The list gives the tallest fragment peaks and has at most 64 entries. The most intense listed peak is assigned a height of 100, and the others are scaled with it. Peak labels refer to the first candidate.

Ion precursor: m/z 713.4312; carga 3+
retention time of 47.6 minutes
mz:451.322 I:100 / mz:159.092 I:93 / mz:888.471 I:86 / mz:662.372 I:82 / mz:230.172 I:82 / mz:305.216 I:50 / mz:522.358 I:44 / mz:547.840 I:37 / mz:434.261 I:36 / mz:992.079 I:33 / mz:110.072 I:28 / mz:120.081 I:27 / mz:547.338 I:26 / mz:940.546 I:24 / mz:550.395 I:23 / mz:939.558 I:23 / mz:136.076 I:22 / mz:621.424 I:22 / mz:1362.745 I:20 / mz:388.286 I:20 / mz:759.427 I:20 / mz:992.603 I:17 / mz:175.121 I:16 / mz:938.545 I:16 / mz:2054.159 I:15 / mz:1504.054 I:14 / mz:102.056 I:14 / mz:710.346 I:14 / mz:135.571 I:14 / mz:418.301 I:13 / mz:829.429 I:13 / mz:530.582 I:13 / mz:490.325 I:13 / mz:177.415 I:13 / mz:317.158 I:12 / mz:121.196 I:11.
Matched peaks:
y1 +K[+304.2071]: 451.322
y2 +A: 522.358
y3 +V: 621.424
b1 +[+304.2071]-E: 434.261
b2 +I: 547.338
b3++ +K[+304.2071]: 490.325
b4++ +D: 547.840
b7++ +FFE: 759.427
imm(E): 102.056
imm(F): 120.081
tag ion: 305.216
Putative peptide: [+304.2071]-EIK[+304.2071]DFFEVAK[+304.2071] [0.99]
Formula: C82[13C]21H163N15[15N]6O26
Precursor mass error: +5.3 ppm
Share of listed intensity explained: 35%
Bonds covered: 7 of 9
Protein match: Exocyst complex component 1 (Exoc1, Q8R3S6)
Position in protein: 421-430
Taxon: Mus musculus
Order not shown by the fragments: F5-E7

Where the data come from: Material from Mus musculus was analysed. Experimental condition: material: medial prefrontal cortex. Protease used: trypsin. Data were collected on Orbitrap Fusion Lumos.